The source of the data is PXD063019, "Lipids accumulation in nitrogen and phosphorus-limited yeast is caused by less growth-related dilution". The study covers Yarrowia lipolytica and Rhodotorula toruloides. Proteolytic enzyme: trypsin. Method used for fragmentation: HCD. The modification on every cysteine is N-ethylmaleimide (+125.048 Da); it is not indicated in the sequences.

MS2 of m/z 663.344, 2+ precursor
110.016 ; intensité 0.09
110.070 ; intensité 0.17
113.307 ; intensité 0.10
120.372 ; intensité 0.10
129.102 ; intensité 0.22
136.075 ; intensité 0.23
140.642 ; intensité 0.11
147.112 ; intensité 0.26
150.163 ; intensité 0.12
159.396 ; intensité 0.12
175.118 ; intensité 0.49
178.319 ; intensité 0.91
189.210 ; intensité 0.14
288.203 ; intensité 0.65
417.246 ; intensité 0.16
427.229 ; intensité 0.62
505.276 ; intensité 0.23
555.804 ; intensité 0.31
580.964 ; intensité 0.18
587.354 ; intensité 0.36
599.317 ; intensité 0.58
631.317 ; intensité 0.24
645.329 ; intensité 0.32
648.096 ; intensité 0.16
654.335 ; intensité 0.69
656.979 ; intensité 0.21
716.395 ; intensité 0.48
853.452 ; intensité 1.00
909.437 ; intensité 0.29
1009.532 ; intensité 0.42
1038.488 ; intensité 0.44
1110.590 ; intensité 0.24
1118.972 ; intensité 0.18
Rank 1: GASTGVHEAVELR, probability 0.99
Mods: none | Formula: C55H92N18O20 | Observed mass: 1324.673 Da | Peptide ends: one end was not made by the enzyme | Order not shown by the fragments: G1-A2, G5-V6, A9-V10
Ions assigned: immonium H 110.070; y1 175.118; y2 288.203; y3 417.246; y7^2 427.229; y9^2 505.276; y10^2 555.804; y5 587.354; y11^2 599.317; precursor-18^2 654.335; y6 716.395; y7 853.452; b10 909.437; y9 1009.532; b11 1038.488; y10 1110.590